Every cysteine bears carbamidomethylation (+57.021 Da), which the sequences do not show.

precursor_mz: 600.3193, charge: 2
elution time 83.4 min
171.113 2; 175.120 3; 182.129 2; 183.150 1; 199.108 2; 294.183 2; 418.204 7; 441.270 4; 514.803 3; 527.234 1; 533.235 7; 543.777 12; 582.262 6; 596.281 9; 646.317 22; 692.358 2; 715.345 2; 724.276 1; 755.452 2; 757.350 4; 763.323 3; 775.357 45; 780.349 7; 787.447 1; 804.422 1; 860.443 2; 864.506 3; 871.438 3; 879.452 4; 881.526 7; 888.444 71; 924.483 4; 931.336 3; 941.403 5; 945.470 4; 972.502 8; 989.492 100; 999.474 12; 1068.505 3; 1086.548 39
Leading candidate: IPTLELDNER (confident)
Elemental formula: C51H86N14O19 | Monoisotopic mass: 1198.6194 Da | Matched intensity: 77% | Backbone bonds with an ion: 8 of 9 | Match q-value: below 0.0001 | Protein match: Uncharacterized protein (BN1205_057920, B9QJ77) | Position in protein: 1337-1346
Marked peaks: 171.113 [int(PT-CO)], 175.120 [y1], 183.150 [a2], 199.108 [int(PT)], 294.183 [b3-H2O], 418.204 [y3], 533.235 [y4], 543.777 [y9++], 646.317 [y5], 757.350 [y6-H2O], 775.357 [y6], 879.452 [b8-NH3], 888.444 [y7], 989.492 [y8], 1086.548 [y9]

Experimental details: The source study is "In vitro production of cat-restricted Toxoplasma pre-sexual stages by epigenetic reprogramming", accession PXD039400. Organisms in this study: Homo sapiens and Toxoplasma gondii RH. The sample: strain: RH AP2XII-1 mAID / AP2XI-2 mAID; material: infected human foreskin fibroblast cells; genotype: AP2XII-1 and AP2XI-2 conditional double knockdown (auxin-inducible degron); treatment: indole-3-acetic acid (AP2 depletion); time: 48 h; medium: DMEM with 10% fetal bovine serum. Digestion enzyme: trypsin. Spectra were acquired on Q Exactive HF.